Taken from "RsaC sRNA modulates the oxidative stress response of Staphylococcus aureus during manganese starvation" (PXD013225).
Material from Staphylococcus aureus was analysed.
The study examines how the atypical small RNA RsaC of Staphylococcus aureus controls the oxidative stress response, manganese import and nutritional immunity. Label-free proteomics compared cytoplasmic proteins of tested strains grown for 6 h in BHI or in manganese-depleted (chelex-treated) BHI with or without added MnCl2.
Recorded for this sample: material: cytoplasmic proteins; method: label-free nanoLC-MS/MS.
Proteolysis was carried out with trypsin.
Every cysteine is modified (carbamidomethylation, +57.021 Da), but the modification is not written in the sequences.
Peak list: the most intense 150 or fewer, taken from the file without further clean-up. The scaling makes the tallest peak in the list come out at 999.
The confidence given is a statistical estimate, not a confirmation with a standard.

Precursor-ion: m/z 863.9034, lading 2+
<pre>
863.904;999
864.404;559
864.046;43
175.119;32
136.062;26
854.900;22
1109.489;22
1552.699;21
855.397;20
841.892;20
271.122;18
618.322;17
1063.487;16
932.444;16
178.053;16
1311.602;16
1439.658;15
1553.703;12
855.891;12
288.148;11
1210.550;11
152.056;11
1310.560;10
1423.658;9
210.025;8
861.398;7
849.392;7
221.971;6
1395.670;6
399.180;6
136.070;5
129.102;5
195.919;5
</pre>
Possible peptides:
1. MRQTFMANESNIER (0.99)
Molecular formula: C70H115N23O24S2
Theoretical neutral mass: 1725.7927 Da
Explained intensity: 92%
Bond coverage: 10 of 13
Protein: Large ribosomal subunit protein uL13 (rplM, Q99S51)
Protein positions: 1-14
Organism: Staphylococcus aureus
Precursor neutral mass: 1725.792 Da
Order not fixed by the main ion series: M1-R2, N8-E9, S10-N11
Fragment assignments:
mz,ion
175.12,y1+
618.32,y5+
861.40,y7+
932.44,y8+
1063.49,y9+
1210.55,y10+
1311.60,y11+
1439.66,y12+
288.15,b2+
1109.49,b9+
1310.56,b11+
1423.66,b12+
1552.70,b13+
271.12,b2-NH3+
399.18,b3-NH3+
854.90,parent-H2O++
863.90,parent++
855.40,parent-H2O++ isotope
855.89,parent-H2O++ 2nd isotope
864.40,parent++ isotope
1553.70,b13+ isotope